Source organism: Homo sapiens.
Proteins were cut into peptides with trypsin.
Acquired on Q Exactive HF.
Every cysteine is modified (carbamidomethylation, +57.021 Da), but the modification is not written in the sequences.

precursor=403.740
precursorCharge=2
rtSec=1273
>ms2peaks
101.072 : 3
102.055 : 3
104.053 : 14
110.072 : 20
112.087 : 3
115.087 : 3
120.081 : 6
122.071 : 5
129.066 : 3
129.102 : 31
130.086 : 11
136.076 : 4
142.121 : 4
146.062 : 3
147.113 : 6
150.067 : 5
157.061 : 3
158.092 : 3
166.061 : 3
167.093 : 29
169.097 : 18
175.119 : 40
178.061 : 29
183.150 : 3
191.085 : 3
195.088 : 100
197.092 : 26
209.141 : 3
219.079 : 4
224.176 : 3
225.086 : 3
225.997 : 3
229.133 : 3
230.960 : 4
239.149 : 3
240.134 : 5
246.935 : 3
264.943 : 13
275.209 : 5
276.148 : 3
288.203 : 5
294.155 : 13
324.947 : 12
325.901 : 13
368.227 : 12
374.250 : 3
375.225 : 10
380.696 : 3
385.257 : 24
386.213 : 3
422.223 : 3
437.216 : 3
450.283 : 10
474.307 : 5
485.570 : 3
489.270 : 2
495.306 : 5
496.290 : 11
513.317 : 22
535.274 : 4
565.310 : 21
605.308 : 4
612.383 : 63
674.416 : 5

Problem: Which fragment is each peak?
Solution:
y1: 175.12
y2: 288.20
y3: 385.26
b2: 195.09
b4: 422.22
y1-NH3: 158.09
y3-NH3: 368.23
a2: 167.09
int AP: 169.10
immonium H: 110.07
immonium R-NH3: 112.09

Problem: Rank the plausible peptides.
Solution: HGRAPLR - 0.90

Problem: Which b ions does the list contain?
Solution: b2 and b4.

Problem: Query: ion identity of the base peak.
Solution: m/z 195.088 is b2: the first 2 residues (HG), charge 1+.

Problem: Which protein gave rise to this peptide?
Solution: WASP homolog-associated protein with actin, membranes and microtubules (WHAMM, Q8TF30), residues 719 to 725.

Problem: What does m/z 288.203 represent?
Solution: It is y2 at m/z 288.203: the last 2 residues (LR), charge 1+.